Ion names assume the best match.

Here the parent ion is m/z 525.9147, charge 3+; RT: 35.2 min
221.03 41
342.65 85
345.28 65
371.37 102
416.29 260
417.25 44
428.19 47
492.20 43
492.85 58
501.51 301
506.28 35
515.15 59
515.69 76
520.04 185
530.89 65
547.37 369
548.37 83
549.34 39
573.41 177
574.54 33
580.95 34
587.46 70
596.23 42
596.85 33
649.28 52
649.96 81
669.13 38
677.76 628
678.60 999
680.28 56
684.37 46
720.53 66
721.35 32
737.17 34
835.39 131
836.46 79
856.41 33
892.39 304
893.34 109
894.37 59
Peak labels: 416.29 -> y4; 547.37 -> y5 +M; 684.37 -> y6 +H; 342.65 -> y6++; 371.37 -> y7++ +G; 856.41 -> y8 +D; 573.41 -> b5; 720.53 -> b6 +F; 835.39 -> b7 +D; 892.39 -> b8 +G; 580.95 -> b10++ +HM; 506.28 -> b9-H2O++; 520.04 -> p-H2O+++; 417.25 -> y4 13C; 548.37 -> y5 13C; 574.54 -> b5 13C; 721.35 -> b6 13C; 836.46 -> b7 13C; 893.34 -> b8 13C
What it could be:
1. SREEAFDGHMAIGR (99%)
Mods: none
Calculated mass: 1574.7260 Da
Error: -2.3 ppm
Intensity explained: 43%
Bond coverage: 6 of 13
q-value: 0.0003
Neutral mass: 1574.722 Da

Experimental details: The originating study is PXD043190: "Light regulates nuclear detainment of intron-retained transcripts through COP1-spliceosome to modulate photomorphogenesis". Sample from Arabidopsis thaliana. The sample: genotype: DCS5 overexpression (YFP tag); treatment: immunoprecipitation bait DCS5 (YFP tag). The protease here was trypsin. The instrument in this experiment was Orbitrap Fusion; ions were fragmented by HCD. Fragment tolerance: 0.5 m/z.